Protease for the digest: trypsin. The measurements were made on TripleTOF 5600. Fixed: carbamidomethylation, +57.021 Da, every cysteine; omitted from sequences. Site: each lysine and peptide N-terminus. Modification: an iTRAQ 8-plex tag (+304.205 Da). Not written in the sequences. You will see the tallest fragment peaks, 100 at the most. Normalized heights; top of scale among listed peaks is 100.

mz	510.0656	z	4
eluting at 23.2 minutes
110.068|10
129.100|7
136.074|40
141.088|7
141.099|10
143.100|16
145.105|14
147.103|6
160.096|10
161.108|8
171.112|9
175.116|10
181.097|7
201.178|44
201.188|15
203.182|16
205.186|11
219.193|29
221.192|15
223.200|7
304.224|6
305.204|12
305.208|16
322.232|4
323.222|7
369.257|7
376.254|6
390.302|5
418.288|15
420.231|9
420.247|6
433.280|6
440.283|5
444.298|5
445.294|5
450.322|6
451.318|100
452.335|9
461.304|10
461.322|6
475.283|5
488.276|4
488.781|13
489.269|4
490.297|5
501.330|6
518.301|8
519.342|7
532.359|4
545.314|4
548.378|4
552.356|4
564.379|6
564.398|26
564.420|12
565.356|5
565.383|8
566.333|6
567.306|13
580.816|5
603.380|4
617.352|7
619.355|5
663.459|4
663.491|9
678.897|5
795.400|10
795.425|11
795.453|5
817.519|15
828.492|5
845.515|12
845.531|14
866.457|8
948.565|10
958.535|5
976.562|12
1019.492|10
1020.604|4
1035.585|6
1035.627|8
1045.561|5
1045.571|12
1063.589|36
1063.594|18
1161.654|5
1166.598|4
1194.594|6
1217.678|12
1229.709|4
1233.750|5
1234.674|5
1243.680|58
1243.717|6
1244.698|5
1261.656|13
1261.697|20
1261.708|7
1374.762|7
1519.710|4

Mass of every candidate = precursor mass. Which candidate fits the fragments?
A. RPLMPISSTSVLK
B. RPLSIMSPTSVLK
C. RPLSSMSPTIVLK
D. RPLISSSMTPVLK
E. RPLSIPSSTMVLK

C, sequence RPLSSMSPTIVLK. b and y ions matched: 5 for A, 7 for B, 11 for C, 5 for D and 6 for E.

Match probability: 99%
Identified fragments:
451.318,y1
461.322,b1
488.781,b6++
564.398,y2
580.816,b8++
663.459,y3
678.897,b10-H2O++
817.519,a5
828.492,b5-NH3
845.515,b5
948.565,a6
958.535,b6-H2O
976.562,b6
1045.571,b7-H2O
1063.589,b7
1243.680,b9-H2O
1261.697,b9
1374.762,b10